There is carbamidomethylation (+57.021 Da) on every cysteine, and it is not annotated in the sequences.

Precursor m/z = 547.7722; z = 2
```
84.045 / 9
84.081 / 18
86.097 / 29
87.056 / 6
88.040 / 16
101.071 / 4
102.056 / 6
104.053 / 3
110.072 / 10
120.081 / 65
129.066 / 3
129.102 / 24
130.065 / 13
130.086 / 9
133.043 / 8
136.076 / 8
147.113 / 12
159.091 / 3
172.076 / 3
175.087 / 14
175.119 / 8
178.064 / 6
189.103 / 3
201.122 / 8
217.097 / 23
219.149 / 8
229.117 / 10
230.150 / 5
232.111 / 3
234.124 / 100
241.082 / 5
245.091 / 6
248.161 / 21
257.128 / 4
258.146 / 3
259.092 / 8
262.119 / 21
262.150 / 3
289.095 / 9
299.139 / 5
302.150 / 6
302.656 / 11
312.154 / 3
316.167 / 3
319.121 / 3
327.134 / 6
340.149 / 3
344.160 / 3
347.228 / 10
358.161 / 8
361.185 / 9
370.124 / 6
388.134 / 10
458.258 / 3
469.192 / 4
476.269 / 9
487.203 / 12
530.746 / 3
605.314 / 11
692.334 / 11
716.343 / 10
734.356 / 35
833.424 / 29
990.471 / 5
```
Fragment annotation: 147.11 (y1 +K), 248.16 (y2 +T), 347.23 (y3 +V), 476.27 (y4 +E), 605.31 (y5 +E), 734.36 (y6 +E), 833.42 (y7 +V), 262.12 (b2 +NF), 361.19 (b3 +V), 129.10 (y1-H2O), 130.09 (y1-NH3), 230.15 (y2-H2O), 458.26 (y4-H2O), 716.34 (y6-H2O), 245.09 (b2-NH3), 344.16 (b3-NH3), 87.06 (a1), 234.12 (a2), 201.12 (internal-VT), 229.12 (internal-VE), 241.08 (internal-EE-H2O), 259.09 (internal-EE), 340.15 (internal-VEE-H2O), 358.16 (internal-VEE), 370.12 (internal-EEE-H2O), 388.13 (internal-EEE), 487.20 (internal-VEEE), 84.05 (imm E-H2O), 84.08 (imm K-NH3), 102.06 (imm E), 120.08 (imm F)
What it could be: {"NFVEEEVTK": 0.99}
Mods: none
Precursor error: +0.6 ppm
Backbone bonds with an ion: 7 of 8
Protein: arginine--tRNA ligase (EmuJ_000348100, A0A068XVN0)
Residues: 170-178
Measured neutral mass: 1093.530 Da
Order not fixed by the main ion series: N1-F2

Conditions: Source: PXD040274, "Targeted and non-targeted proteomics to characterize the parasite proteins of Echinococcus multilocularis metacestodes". Sample organism: Echinococcus multilocularis. Sample details: material: metacestode vesicle tissue; method: nanoLC C18, Q Exactive, data-dependent label-free. Proteins were cut into peptides with trypsin. Fragmentation was done with HCD.